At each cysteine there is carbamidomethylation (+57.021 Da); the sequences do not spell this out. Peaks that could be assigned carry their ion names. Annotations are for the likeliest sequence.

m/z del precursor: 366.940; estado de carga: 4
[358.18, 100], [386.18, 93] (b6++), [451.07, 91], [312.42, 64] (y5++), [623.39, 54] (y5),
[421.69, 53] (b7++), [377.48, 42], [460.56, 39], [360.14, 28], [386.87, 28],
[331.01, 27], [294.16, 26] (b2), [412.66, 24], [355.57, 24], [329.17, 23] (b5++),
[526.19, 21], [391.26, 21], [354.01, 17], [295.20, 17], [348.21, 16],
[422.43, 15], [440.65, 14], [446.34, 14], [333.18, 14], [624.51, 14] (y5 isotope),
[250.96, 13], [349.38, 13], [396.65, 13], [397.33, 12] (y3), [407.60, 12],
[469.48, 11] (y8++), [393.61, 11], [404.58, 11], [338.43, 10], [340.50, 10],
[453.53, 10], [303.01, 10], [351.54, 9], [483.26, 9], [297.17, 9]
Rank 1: RHSFENAPEHLK
Certainty: 0.99
Elemental formula: C64H97N21O19
Calculated mass: 1463.7270 Da
Bond coverage: 6 of 11
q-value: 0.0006

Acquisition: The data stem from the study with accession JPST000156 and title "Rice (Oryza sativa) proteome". Species sampled: Oryza sativa. Recorded for this sample: material: undifferentiated cultured cells; extract: tryptic digest; fraction: IEF fraction 4. The proteins had been digested by trypsin. Acquisition instrument: LTQ Orbitrap. The fragment scans are low resolution (about ±0.5 m/z).